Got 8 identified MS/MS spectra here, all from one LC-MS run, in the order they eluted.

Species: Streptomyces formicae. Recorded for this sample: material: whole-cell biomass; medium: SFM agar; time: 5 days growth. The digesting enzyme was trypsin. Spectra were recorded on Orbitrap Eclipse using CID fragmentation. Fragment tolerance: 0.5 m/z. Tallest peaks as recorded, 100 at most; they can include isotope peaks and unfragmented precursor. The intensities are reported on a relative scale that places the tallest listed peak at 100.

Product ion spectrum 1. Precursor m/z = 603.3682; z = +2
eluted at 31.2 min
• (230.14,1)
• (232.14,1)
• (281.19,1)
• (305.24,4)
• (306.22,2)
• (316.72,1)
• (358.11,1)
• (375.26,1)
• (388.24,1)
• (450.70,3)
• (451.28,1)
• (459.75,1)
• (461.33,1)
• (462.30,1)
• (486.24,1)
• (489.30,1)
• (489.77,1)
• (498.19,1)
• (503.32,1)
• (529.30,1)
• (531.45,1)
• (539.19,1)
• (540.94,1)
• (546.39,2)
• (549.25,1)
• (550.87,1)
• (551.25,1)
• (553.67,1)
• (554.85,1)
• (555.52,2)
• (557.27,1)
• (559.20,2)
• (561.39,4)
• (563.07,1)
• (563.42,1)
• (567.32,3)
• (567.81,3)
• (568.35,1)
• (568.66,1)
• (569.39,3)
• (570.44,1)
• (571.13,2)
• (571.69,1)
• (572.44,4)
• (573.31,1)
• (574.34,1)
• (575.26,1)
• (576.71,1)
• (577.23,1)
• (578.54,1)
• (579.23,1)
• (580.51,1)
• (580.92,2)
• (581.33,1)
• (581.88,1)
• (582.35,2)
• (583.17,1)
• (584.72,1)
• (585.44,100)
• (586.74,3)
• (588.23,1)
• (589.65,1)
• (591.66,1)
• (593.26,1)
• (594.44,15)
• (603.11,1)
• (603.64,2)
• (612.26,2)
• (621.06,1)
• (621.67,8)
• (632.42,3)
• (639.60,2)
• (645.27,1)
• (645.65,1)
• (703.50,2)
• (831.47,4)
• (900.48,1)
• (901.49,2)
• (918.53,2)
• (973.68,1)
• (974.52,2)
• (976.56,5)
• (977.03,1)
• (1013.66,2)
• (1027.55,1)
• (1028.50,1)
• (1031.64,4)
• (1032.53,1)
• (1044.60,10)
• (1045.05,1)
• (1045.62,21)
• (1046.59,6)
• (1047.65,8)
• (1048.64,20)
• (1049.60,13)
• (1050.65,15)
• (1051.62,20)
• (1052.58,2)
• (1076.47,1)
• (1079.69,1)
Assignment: [TMTpro]-RIAVSAER, high, 85%; [TMTpro]-LRAEGTVR, very low, 5%
Mods: a TMTpro tag on the N-terminus
Theoretical neutral mass: 1204.7213 Da
Precursor error: +0.5 ppm
Share of listed intensity explained: 9%
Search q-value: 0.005
Protein: NAD-dependent glyceraldehyde-3-phosphate dehydrogenase (KY5_7208, A0A291QL37)
Position in protein: 74-81
Stretches of unproven order: R1-I2, V4-S5, A6-E7
Ion assignments for the leading candidate:
precursor-H2O²⁺	594.44
b7	1031.64
b5	831.47
y5	561.39
y6	632.42
a2	546.39
b7-H2O	1013.66
b7 iso1	1032.53

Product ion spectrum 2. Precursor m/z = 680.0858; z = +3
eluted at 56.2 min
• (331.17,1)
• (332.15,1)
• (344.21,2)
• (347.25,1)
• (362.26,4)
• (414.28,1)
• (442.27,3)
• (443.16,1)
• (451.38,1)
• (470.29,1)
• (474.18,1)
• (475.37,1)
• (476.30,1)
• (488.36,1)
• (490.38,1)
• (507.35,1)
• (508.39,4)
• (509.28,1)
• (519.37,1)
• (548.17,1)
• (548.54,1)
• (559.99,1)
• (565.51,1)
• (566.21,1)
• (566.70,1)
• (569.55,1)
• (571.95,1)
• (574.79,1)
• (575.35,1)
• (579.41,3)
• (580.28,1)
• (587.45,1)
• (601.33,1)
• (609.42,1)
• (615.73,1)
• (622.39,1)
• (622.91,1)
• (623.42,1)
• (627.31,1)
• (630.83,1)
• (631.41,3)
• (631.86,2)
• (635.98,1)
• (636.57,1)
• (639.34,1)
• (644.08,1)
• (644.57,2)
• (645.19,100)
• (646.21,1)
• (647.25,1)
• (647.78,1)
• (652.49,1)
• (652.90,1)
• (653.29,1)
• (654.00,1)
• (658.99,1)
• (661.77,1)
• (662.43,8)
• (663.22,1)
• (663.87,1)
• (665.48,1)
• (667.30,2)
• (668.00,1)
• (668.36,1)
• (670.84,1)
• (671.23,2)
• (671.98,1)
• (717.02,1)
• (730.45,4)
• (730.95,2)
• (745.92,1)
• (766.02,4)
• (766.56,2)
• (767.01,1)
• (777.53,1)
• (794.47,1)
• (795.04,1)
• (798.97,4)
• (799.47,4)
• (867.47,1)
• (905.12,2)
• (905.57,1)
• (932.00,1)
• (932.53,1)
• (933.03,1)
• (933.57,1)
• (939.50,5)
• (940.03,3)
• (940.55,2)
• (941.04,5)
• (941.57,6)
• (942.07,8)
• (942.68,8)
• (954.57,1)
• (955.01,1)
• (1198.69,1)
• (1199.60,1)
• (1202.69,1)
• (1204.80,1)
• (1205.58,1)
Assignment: [TMTpro]-HPERPVQIVVAGK[TMTpro], high, 90%
Mods: a TMTpro tag on the N-terminus and a TMTpro tag on K13
Theoretical neutral mass: 2037.2344 Da
Precursor error: +0.6 ppm
Share of listed intensity explained: 11%
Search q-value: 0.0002
Protein: glycogen phosphorylase (KY5_5584, A0A291QG66)
Position in protein: 551-563
Stretches of unproven order: P2-I8, G12-K13
Ion assignments:
y12²⁺	798.97
b10²⁺	730.45
b11²⁺	766.02
y2	508.39
y3	579.41
b8²⁺	631.41
b1	442.27
b1 iso1	443.16
y3 iso1	580.28
y2 iso1	509.28

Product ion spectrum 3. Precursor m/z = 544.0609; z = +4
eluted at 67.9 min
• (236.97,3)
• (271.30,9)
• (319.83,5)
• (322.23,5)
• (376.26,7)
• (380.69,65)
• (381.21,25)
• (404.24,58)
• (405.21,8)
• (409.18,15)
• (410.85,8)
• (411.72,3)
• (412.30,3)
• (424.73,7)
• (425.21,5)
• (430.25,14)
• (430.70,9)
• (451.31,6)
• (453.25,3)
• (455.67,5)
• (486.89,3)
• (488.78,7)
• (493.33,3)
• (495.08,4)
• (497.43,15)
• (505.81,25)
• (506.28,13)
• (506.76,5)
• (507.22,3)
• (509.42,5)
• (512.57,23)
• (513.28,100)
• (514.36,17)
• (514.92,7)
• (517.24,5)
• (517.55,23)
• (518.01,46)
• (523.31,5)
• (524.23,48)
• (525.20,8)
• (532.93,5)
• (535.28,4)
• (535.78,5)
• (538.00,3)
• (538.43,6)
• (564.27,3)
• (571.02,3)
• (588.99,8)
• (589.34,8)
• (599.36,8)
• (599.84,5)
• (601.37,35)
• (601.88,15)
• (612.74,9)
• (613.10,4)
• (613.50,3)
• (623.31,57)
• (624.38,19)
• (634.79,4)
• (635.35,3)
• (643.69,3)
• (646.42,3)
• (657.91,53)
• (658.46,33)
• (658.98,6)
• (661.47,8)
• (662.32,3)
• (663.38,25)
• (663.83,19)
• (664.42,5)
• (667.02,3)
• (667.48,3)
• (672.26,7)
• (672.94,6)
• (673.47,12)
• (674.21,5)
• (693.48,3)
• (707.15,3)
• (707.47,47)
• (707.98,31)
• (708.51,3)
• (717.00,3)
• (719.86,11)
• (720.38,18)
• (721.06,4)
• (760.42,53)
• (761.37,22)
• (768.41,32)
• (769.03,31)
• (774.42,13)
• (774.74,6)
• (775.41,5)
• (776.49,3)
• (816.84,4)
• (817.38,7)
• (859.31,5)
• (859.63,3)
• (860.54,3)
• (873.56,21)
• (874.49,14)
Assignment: [TMTpro]-VHPPLGAGPALVHVDAYR, very high, 99%
Mods: a TMTpro tag on the N-terminus
Theoretical neutral mass: 2172.2128 Da
Precursor error: +0.8 ppm
Share of listed intensity explained: 48%
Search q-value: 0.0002
Protein: tRNA threonylcarbamoyladenosine biosynthesis protein TsaE (KY5_4837, A0A291QEJ5)
Position in protein: 77-94
Stretches of unproven order: G6-A7, P9-A10, A16-R18
Ion assignments:
a2	513.28
b1	404.24
y5	623.31
b11²⁺	657.91
y6	760.42
y4	524.23
b12²⁺	707.47
b10²⁺	601.37
y15²⁺	768.41
y13²⁺	663.38
b8²⁺	517.55
y6 iso1	761.37
y5 iso1	624.38
y14²⁺	720.38
y3	409.18
y7²⁺	430.25
y4-H2O	506.28
b2²⁺	271.30
y11²⁺	599.36
y4 iso1	525.20
b1 iso1	405.21

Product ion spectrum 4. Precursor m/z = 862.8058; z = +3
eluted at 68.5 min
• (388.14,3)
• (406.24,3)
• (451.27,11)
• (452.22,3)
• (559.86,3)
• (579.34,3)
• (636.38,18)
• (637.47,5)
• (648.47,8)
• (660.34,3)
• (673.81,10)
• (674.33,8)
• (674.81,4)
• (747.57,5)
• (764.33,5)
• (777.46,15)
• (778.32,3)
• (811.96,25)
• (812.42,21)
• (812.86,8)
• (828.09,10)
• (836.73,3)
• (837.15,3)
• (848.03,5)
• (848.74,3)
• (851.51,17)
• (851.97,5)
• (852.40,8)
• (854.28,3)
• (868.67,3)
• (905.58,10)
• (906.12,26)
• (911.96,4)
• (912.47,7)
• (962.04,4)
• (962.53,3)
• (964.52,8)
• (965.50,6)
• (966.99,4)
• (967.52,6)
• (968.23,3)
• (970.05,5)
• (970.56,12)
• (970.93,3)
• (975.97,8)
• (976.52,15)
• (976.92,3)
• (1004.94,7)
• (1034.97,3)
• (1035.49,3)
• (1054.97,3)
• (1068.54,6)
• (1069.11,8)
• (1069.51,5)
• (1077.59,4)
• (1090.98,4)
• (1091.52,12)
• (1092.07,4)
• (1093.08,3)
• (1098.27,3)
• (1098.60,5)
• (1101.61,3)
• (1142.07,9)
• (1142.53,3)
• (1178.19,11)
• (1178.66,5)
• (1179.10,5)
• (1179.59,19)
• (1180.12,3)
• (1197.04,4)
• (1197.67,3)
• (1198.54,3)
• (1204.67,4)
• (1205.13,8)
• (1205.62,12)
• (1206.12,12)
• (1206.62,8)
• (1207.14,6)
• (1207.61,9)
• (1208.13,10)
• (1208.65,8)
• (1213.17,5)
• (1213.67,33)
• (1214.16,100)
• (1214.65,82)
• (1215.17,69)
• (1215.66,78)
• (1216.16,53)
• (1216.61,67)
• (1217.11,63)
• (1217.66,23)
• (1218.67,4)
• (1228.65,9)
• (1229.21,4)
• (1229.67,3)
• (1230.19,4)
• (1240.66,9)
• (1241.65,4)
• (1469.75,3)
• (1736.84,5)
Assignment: [TMTpro]-TLEEGQRVEFEISQGQK[TMTpro], very high, 99%
Mods: a TMTpro tag on the N-terminus and a TMTpro tag on K17
Theoretical neutral mass: 2585.3946 Da
Precursor error: +0.4 ppm
Share of listed intensity explained: 17%
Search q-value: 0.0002
Stretches of unproven order: L2-E3, G5-Q6, V8-E9, F10-E11
Ion assignments:
b11²⁺	811.96
y3	636.38
y5	851.51
b4	777.46
y16²⁺	1091.52
y1	451.27
y13²⁺	905.58
b9²⁺	673.81
y8	1240.66
y6	964.52
b14²⁺	975.97
b3	648.47
b16²⁺	1068.54
y6 iso1	965.50
y3 iso1	637.47
y14²⁺	970.05
y8 iso1	1241.65
b13²⁺	911.96
b6	962.53
y2	579.34
b7²⁺	559.86
y1 iso1	452.22
b4 iso1	778.32
b1	406.24
b7-NH3	1101.61

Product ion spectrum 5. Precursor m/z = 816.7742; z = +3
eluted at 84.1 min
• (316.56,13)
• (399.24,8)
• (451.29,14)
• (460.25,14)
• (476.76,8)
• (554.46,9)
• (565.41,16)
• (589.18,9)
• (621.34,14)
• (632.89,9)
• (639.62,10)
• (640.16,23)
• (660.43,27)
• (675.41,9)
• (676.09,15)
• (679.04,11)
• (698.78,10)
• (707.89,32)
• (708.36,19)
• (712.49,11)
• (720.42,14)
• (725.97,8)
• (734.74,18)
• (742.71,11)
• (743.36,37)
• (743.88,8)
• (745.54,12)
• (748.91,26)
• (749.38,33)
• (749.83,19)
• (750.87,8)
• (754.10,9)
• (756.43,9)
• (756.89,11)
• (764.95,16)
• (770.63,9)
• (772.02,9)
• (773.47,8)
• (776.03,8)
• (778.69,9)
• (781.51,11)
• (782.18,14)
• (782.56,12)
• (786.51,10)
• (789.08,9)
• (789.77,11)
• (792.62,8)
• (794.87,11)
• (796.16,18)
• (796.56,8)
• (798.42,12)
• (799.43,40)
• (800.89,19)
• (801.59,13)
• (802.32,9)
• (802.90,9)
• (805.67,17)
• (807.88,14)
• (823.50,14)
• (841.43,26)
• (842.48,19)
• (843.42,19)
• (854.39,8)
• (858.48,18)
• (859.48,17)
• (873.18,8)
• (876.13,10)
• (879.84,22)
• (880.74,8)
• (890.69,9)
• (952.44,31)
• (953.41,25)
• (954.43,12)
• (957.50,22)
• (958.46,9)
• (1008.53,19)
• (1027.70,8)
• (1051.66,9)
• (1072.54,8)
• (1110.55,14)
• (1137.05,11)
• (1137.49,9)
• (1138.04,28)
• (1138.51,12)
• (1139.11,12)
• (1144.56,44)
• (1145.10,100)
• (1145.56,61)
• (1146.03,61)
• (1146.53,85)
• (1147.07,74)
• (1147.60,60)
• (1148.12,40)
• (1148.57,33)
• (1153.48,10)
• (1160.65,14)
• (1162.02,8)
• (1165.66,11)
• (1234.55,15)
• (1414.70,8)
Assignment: [TMTpro]-ELLYEVNLAQLPEGDRER, very high, 99%
Mods: a TMTpro tag on the N-terminus
Theoretical neutral mass: 2447.2981 Da
Precursor error: +1.1 ppm
Share of listed intensity explained: 10%
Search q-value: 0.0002
Protein: histidine kinase (KY5_1134c, A0A291Q3G5)
Position in protein: 225-242
Stretches of unproven order: E1-L3, L8-A9, Q10-L11, P12-D15, R16-R18
Ion assignments:
y13²⁺	749.38
b5	952.44
b3	660.43
y7	858.48
b11²⁺	796.16
b4	823.50
y3	460.25
b7	1165.66
b6	1051.66
b9²⁺	675.41

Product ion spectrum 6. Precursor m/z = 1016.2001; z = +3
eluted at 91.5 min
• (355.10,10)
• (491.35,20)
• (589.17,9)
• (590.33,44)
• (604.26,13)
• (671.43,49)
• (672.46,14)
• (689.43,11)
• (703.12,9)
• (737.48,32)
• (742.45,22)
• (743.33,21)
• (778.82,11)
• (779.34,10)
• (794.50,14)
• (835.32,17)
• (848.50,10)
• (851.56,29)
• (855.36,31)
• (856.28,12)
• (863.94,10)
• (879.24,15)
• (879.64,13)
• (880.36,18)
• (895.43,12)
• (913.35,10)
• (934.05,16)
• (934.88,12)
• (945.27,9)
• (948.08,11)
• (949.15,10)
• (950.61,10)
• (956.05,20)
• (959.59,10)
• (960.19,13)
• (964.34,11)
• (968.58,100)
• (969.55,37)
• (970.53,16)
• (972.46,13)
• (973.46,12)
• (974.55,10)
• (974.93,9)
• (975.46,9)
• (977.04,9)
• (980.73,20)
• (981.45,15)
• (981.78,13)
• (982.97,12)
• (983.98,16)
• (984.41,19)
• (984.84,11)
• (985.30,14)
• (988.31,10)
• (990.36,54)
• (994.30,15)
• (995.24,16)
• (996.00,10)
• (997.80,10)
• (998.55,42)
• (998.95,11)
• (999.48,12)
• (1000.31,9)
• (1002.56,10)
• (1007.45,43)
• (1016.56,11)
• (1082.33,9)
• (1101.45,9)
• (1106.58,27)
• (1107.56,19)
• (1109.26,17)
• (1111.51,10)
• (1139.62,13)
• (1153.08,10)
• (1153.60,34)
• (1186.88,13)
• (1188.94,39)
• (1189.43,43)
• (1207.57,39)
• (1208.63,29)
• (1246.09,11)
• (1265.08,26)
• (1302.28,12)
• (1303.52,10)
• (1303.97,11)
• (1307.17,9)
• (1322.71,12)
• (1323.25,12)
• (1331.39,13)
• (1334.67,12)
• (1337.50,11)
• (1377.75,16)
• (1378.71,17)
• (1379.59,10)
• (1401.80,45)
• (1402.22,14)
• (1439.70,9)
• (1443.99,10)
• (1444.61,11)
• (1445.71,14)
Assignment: [TMTpro]-GC[Carbamidomethyl]AYVLPAADYALGLTVGAHAPQAEAR, very high, 99%
Mods: a TMTpro tag on the N-terminus and carbamidomethylation on C2
Theoretical neutral mass: 3045.5667 Da
Precursor error: +3.9 ppm
Share of listed intensity explained: 32%
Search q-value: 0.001
Protein: Winged helix DNA-binding domain-containing protein (KY5_3523c, A0A291QA11)
Position in protein: 74-100
Stretches of unproven order: G1-V5, P7-A8, A9-D10, Y11-L13, L15-T16, P22-R27
Ion assignments:
b6	968.58
y6	671.43
y10	1007.45
b21²⁺	1188.94
y12 or b9	1207.57
b6 iso1	969.55
b5	855.36
y11	1106.58
y7	742.45
y19²⁺	956.05
y11 iso1	1107.56
b13²⁺	835.32
y14 iso1	1378.71
y14	1377.75
y8	879.24
y6 iso1	672.46
b5 iso1	856.28
b10	1322.71
y14²⁺	689.43
y9	950.61
b20²⁺	1153.08
b14²⁺	863.94

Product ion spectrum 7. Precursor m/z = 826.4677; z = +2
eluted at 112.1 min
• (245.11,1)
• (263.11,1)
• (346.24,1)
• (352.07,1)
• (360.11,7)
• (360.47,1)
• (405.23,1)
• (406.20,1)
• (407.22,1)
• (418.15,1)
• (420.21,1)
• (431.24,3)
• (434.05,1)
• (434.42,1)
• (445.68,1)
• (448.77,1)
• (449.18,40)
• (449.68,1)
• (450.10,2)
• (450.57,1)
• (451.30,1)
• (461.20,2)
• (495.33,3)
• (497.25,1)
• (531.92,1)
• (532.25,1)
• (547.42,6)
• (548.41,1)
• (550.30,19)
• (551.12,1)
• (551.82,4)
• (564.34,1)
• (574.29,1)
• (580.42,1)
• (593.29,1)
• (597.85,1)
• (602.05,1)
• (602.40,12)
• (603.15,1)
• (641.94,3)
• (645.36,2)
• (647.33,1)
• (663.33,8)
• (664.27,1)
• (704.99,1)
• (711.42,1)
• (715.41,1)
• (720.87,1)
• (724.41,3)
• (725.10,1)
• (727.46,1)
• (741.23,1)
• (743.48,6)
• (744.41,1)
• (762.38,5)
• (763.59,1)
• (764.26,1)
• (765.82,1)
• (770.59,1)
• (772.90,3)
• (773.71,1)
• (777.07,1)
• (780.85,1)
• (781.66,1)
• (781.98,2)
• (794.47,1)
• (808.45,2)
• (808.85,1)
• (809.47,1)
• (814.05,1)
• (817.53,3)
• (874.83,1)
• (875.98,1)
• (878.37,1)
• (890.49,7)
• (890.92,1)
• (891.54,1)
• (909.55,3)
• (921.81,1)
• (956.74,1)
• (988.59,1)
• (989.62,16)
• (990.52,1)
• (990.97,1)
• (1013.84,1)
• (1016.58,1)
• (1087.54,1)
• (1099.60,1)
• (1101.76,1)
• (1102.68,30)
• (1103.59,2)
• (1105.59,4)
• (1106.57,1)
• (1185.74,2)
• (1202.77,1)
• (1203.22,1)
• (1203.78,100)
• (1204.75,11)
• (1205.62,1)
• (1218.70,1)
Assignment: [TMTpro]-EIPVFVLTPFDA, very high, 99%
Mods: a TMTpro tag on the N-terminus
Theoretical neutral mass: 1650.9194 Da
Precursor error: +0.9 ppm
Share of listed intensity explained: 76%
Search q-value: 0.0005
Protein: AclJ (KY5_0451, A0A291Q168)
Position in protein: 135-146
Stretches of unproven order: E1-I2, P3-V4, P9-A12
Ion assignments:
b8	1203.78
y4	449.18
b7	1102.68
y5	550.30
b6	989.62
b8 iso1	1204.75
y6	663.33
b5	890.49
b4	743.48
b2	547.42
y7	762.38
y10	1105.59
y8	909.55
precursor-H2O²⁺	817.53
y4-H2O	431.24
b7 iso1	1103.59
y6-H2O	645.36
y5 iso1	551.12
y10 iso1	1106.57
y6 iso1	664.27
b2 iso1	548.41

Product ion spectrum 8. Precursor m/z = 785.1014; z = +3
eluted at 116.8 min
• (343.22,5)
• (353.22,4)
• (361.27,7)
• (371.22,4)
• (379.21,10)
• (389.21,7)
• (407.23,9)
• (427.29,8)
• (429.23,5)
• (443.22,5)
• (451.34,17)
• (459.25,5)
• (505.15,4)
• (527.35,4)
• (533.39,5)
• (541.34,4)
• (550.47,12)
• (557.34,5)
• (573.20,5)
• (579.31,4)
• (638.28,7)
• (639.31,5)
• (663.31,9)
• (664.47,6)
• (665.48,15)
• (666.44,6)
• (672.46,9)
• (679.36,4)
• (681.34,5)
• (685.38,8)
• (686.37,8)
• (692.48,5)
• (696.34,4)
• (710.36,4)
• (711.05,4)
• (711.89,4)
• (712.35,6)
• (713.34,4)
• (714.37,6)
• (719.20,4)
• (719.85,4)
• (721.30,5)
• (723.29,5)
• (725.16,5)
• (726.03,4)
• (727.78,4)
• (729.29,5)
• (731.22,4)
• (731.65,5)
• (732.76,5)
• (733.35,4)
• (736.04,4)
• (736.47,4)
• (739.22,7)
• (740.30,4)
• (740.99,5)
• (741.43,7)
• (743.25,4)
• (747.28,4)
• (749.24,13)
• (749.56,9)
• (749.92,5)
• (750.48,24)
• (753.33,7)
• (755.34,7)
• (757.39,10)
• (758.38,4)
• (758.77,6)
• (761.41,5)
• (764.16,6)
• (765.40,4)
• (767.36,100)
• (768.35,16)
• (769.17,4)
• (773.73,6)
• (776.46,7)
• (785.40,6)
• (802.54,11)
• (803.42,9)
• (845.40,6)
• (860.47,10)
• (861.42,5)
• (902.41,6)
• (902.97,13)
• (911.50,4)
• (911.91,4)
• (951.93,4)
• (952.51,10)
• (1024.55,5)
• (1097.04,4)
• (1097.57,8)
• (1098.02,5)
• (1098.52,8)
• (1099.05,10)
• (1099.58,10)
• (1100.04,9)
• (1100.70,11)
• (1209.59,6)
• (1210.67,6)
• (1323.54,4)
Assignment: [TMTpro]-LDVEVYGEITQHDVK[TMTpro], high, 90%
Mods: a TMTpro tag on the N-terminus and a TMTpro tag on K15
Theoretical neutral mass: 2352.2822 Da
Precursor error: +0.1 ppm
Share of listed intensity explained: 24%
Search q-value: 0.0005
Stretches of unproven order: L1-E4, Y6-E8, I9-Q11
Ion assignments:
b11-H2O²⁺	767.36
y1	451.34
y3	665.48
y2	550.47
y4	802.54
b5	860.47
y3 iso1	666.44
b8	1209.59
b4	761.41